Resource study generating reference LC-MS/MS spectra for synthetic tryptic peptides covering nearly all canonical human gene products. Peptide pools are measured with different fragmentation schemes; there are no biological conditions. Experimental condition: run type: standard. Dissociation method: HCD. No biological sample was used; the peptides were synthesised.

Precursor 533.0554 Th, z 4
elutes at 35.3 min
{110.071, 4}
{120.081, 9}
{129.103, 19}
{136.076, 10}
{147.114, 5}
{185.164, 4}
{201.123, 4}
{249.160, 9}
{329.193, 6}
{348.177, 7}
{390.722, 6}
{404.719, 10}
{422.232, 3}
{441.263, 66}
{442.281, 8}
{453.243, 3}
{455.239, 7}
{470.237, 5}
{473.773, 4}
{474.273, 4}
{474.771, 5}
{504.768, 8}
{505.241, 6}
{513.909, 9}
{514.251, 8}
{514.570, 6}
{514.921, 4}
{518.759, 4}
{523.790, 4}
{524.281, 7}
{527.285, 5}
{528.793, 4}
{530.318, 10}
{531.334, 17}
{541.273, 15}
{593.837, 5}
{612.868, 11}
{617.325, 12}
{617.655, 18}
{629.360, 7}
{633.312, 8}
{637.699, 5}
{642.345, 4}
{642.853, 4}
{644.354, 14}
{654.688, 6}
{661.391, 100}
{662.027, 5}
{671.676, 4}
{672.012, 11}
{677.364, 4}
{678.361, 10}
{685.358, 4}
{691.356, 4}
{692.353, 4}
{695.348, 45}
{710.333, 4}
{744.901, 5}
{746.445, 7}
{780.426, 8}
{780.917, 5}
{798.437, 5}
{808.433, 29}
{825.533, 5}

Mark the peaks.
329.19 = y3 | 442.28 = y4 | 825.53 = y8 | 531.33 = y10 2+ | 612.87 = y11 2+ | 661.39 = y12 2+ | 441.26 = y12 3+ | 746.45 = y14 2+ | 530.32 = y15 3+ | 470.24 = b4 | 541.27 = b5 | 695.35 = b7 | 348.18 = b7 2+ | 808.43 = b8 | 404.72 = b8 2+ | 453.24 = b9 2+ | 744.90 = b14 2+ | 780.43 = b15 2+ | 528.79 = precursor-NH3 4+ | 110.07 = H immonium | 136.08 = Y immonium

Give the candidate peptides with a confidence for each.
TRPDAPGLPYHVALAKLGPR
Est. probability: 99%